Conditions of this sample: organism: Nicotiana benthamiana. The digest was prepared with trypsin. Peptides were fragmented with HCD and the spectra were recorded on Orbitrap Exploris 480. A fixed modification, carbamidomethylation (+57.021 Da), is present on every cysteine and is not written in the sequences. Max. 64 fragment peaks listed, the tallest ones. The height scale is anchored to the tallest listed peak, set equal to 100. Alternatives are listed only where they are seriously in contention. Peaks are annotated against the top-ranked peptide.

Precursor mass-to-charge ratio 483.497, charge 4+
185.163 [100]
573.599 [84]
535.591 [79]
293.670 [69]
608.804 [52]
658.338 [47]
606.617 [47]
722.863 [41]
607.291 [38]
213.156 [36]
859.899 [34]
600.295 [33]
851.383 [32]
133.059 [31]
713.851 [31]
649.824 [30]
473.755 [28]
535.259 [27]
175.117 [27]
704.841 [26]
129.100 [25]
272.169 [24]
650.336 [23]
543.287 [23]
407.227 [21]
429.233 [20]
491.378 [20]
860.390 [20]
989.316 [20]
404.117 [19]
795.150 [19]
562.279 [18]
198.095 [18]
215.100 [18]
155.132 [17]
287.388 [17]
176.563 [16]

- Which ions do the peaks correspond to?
  175.117	y1 +R
272.169	y2 +P
293.670	y5^2 +TGR
429.233	y7^2 +RD
543.287	y9^2 +LD
608.804	y10^2 +M
658.338	y11^2 +V
535.259	y13^3 +CQ
859.899	y14^2 +D
573.599	y14^3
606.617	y15^3 +V
213.156	b2 +IV
600.295	y10-NH3^2
649.824	y11-NH3^2
713.851	y12-NH3^2
851.383	y14-NH3^2
185.163	a2
215.100	internal VD
404.117	internal DCQ

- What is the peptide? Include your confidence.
  IVDCQVMLDRDTGRPR (very strong, 99%)

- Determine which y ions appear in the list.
  y1, y2, y5, y7, y9, y10, y11, y13, y14 and y15.

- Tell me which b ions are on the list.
  b2.

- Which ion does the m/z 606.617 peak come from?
  m/z 606.617 corresponds to y15^3, i.e. the last 15 residues (VDCQVMLDRDTGRPR), charge 3+.

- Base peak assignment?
  The m/z 185.163 peak is a2, meaning the first 2 residues (IV), charge 1+, minus CO.